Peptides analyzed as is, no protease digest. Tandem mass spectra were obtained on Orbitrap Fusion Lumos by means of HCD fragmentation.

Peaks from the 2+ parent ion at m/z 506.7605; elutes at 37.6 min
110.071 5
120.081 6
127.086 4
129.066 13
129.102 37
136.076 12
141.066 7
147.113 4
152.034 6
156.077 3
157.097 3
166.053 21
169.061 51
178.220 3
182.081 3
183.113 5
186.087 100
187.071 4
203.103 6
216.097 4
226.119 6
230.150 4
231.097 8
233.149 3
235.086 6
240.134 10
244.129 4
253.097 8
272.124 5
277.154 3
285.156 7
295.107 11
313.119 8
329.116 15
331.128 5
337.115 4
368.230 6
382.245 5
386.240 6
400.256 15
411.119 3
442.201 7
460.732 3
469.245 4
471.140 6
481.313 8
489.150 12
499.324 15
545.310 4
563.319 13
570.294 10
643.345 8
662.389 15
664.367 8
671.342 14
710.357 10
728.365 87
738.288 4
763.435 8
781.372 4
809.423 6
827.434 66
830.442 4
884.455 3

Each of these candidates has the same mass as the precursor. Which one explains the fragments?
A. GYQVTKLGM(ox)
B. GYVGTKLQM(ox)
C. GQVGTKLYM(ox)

It is C, GQVGTKLYM(ox). Tally of matched b and y ions: 2 for A, 1 for B and 9 for C.

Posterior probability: 99%
Peak identities: 129.10 -> internal VG-CO, 136.08 -> Imm-Y, 157.10 -> internal VG, 166.05 -> y1, 169.06 -> b2-NH3, 186.09 -> b2, 230.15 -> internal TK, 277.15 -> internal LY, 285.16 -> b3, 329.12 -> y2, 386.24 -> internal VGTK, 400.26 -> internal GTKL, 442.20 -> y3, 469.25 -> y8-H2O 2+, 570.29 -> y4, 664.37 -> y6-CH4SO, 671.34 -> y5, 710.36 -> y6-H2O, 728.37 -> y6, 763.44 -> y7-CH4SO, 809.42 -> y7-H2O, 827.43 -> y7, 830.44 -> b8-NH3